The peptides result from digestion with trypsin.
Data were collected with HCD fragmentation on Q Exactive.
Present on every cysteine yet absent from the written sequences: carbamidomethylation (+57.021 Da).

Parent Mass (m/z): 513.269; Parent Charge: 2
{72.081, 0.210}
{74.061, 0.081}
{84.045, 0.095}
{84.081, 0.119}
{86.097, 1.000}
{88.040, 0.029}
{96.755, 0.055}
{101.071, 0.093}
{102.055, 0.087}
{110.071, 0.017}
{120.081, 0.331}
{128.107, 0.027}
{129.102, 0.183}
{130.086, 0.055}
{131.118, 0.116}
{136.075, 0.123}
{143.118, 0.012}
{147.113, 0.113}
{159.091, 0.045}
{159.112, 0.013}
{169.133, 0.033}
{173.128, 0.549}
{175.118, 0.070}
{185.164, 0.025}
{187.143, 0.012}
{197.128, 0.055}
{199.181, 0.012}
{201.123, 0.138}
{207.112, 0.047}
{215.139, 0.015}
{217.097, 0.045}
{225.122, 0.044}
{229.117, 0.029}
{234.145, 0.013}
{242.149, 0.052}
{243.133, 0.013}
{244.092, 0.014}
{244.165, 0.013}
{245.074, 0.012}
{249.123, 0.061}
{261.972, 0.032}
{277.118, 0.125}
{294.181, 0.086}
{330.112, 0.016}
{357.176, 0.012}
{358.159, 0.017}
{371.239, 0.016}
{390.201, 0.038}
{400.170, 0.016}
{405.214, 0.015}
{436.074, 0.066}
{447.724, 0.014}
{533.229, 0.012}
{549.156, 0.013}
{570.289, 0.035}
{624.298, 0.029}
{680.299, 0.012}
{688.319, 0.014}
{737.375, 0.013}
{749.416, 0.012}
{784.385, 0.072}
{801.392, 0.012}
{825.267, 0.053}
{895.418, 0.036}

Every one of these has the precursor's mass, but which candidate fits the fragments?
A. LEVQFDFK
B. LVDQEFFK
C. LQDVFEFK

Pick C, LQDVFEFK. Per candidate, the matched b and y ions number 3 for A, 3 for B and 6 for C.

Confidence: 98%
Marked peaks:
147.113: y(1)
294.181: y(2)
570.289: y(4)
784.385: y(6)
242.149: b(2)
357.176: b(3)
129.102: y(1)-H2O
130.086: y(1)-NH3
405.214: y(3)-H2O
895.418: y(7)-NH3
447.724: y(7)-H2O++
225.122: b(2)-NH3
244.092: int(QD)
249.123: int(FE-CO)
277.118: int(FE)
72.081: imm V
84.045: imm E-H2O
84.081: imm K-NH3
86.097: imm L/I
88.040: imm D
101.071: imm Q
102.055: imm E
120.081: imm F